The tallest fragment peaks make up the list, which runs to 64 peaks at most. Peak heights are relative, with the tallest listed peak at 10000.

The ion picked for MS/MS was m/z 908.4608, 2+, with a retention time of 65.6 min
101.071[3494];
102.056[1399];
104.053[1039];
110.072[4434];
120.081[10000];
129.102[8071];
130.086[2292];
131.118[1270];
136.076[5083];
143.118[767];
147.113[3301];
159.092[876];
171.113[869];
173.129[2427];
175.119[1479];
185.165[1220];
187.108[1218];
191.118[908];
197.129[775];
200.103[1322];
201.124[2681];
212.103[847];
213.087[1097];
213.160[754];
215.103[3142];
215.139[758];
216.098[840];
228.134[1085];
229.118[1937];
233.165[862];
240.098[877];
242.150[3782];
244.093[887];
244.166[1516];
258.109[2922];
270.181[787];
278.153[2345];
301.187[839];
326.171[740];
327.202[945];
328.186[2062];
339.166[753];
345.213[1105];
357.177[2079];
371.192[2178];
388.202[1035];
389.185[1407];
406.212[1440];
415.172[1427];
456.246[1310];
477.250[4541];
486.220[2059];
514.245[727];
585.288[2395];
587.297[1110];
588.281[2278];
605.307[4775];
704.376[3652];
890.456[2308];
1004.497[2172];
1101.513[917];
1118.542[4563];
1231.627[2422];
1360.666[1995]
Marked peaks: y1+ +K = 147.113, y2+ +M = 278.153, y3+ +Q = 406.212, y4+ +A = 477.250, y5+ +Q = 605.307, y6+ +V = 704.376, y7+ +W = 890.456, y8+ +N = 1004.497, y9+ +N = 1118.542, y10+ +I = 1231.627, y11+ +E = 1360.666, b2+ +VD = 215.103, b3+ +L = 328.186, b4+ +Q = 456.246, b5+ +E = 585.288, y1-H2O+ = 129.102, y1-NH3+ = 130.086, y3-H2O+ = 388.202, y3-NH3+ = 389.185, y5-NH3+ = 588.281, y9-NH3+ = 1101.513, a2+ = 187.108, internal DLQ = 357.177, internal LQE = 371.192, internal NNW = 415.172, internal DLQE = 486.220, internal NNWV = 514.245, immonium Q = 101.071, immonium E = 102.056, immonium M = 104.053, immonium W = 159.092
Proposed sequence: VDLQEINNWVQAQMK
Conf.: high
Modified residues: none | Chemical formula: C79H126N22O25S | Calculated mass: 1814.8985 Da | Precursor error: +4.7 ppm | Bond coverage: 13 of 14 | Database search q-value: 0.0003 | From protein: Pigment epithelium-derived factor (SERPINF1, Q95121) | Residues: 173-187 | Observed mass: 1814.907 Da | Order taken from the database: V1-D2

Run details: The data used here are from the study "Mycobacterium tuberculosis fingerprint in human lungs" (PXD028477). The study's record names Homo sapiens and Mycobacterium tuberculosis H37Rv. Conditions of this sample: material: exhaled breath condensate; extract: total protein, trypsin digest. Digestion enzyme: trypsin. Measurements were performed with Q Exactive HF-X as the instrument.